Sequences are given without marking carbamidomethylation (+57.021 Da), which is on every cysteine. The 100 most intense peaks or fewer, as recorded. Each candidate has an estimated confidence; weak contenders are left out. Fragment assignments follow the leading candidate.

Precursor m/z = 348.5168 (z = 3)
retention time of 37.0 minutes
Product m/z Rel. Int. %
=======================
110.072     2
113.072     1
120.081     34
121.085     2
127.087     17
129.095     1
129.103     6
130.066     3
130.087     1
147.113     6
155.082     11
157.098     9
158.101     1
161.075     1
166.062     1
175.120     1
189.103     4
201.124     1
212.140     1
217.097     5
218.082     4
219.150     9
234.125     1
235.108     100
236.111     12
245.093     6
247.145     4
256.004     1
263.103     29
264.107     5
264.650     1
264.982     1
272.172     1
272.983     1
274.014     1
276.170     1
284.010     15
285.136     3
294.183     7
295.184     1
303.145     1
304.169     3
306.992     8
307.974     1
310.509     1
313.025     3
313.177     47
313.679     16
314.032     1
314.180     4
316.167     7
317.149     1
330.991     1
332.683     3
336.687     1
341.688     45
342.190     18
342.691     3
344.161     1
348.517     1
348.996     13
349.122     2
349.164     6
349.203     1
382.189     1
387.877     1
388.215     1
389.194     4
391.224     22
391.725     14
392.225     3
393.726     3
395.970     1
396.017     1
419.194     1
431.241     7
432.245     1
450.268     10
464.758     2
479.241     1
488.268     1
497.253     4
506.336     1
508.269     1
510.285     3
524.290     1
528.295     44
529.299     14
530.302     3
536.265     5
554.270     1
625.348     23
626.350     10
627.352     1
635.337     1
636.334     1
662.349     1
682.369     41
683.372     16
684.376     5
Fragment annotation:
mz,ion
110.072,imm. H
120.081,imm. F
121.085,imm. F 13C
127.087,internal-GP-CO
129.103,y1-H2O
130.087,y1-NH3
147.113,y1
155.082,internal-GP
157.098,internal-VG
158.101,internal-VG 13C
219.150,internal-FV-CO
235.108,a2
236.111,a2 13C
245.093,b2-H2O
247.145,internal-FV
263.103,b2
264.107,b2 13C
264.650,y4++
276.170,y2-H2O
285.136,internal-HF
294.183,y2
295.184,y2 13C
304.169,internal-FVG
313.177,y5++
313.679,y5++ 13C
314.180,y5++ 13C2
341.688,y6++
342.190,y6++ 13C
342.691,y6++ 13C2
344.161,b3-H2O
348.517,parent+++
382.189,internal-PHF
389.194,internal-GPPH
391.224,y7++
391.725,y7++ 13C
392.225,y7++ 13C2
419.194,b4
431.241,y3
432.245,y3 13C
464.758,y8++
479.241,internal-PPHF
510.285,y4-H2O
528.295,y4
529.299,y4 13C
530.302,y4 13C2
625.348,y5
626.350,y5 13C
627.352,y5 13C2
682.369,y6
683.372,y6 13C
684.376,y6 13C2
Sequences that fit: {"N[Deamidated]FVGPPHFK": "confident"}
Mods: deamidation on N1
Calculated monoisotopic mass: 1042.5236 Da
Mass error: +4.7 ppm
Intensity explained: 83%
Backbone bonds with an ion: 8 of 8
From protein: Cytoplasmic FMR1-interacting protein 2 (CYFIP2, Q96F07)
Neutral mass: 1042.529 Da
Residues the ladder does not order: none

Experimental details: Source species: Homo sapiens. Proteins were subjected to digestion with trypsin. How were the ions fragmented? By HCD.